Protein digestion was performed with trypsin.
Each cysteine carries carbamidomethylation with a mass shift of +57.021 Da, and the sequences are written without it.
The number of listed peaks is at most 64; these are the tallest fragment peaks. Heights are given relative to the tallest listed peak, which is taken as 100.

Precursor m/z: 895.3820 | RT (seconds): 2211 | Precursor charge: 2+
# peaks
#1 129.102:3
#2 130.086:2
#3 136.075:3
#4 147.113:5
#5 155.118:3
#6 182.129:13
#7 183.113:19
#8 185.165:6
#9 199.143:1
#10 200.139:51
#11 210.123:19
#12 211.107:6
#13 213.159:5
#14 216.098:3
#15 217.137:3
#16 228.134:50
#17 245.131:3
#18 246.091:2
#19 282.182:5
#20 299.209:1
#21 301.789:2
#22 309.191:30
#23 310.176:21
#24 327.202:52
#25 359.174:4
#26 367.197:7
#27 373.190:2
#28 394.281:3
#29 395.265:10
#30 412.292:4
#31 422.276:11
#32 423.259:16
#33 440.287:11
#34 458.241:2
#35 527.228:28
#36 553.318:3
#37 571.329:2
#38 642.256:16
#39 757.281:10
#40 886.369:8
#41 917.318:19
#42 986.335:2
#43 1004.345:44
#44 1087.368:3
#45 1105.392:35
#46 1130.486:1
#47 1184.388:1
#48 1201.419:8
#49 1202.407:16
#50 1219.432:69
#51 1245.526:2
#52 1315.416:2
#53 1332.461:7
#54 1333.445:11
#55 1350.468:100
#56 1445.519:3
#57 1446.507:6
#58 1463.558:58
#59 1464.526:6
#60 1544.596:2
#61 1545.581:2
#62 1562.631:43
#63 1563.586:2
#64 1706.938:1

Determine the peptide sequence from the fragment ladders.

At charge 2+, a precursor m/z of 895.3820 gives a neutral mass of 1788.749 Da.

y fragments, read from the C-terminus, starting with one water and one proton (19.018):
y1 147.113: +128.095 = K
y2 310.176: +163.063 = Y
y3 367.197: +57.021 = G
y4 527.228: +160.031 = C(+57.02)
y5 642.256: +115.028 = D
y6 757.281: +115.025 = D
y7 917.318: +160.037 = C(+57.02)
y8 1004.345: +87.027 = S
y9 1105.392: +101.047 = T
y10 1219.432: +114.040 = N
y11 1350.468: +131.036 = M
y12 1463.558: +113.090 = L/I
y13 1562.631: +99.073 = V
Subtracting the last y ion from MH+: 227.13 = a gap (could be A + R, or L/I + N, or Q + V, in either order)

b ladder from the N-terminus, baseline proton = 1.007:
b2 228.134: +227.127 = a gap (could be A + R, or L/I + N, or Q + V, in either order)
b3 327.202: +99.068 = V
b4 440.287: +113.085 = L/I
b5 571.329: +131.042 = M

These steps get as far as {227.127}VLMNTSCDDCGYK, leaving the gaps open. I and L are not distinguished.

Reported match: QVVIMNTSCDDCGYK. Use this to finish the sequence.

227.127 Da is QV, whose residues add up to 227.127.
The peptide's calculated mass is 1788.748 Da.

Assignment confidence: 99%
Annotation: y1-H2O 129.102, y1-NH3 130.086, imm Y 136.075, y1 147.113, int(VI-CO) 185.165, int(VV) 199.143, a2 200.139, b2-H2O 210.123, b2-NH3 211.107, int(VI) 213.159, int(NT) 216.098, int(IM-CO) 217.137, b2 228.134, int(IM) 245.131, int(MN) 246.091, a3 299.209, b3-H2O 309.191, y2 310.176, b3 327.202, int(IMN) 359.174, y3 367.197, a4 412.292, b4-H2O 422.276, b4-NH3 423.259, b4 440.287, int(VIMN) 458.241, y4 527.228, b5-H2O 553.318, b5 571.329, y5 642.256, y6 757.281, precursor-H2O(2+) 886.369, y7 917.318, y8-H2O 986.335, y8 1004.345, y9 1105.392, y10-H2O 1201.419, y10-NH3 1202.407, y10 1219.432, b11-H2O 1245.526, y11-H2O 1332.461, y11-NH3 1333.445, y11 1350.468, y12 1463.558, y13 1562.631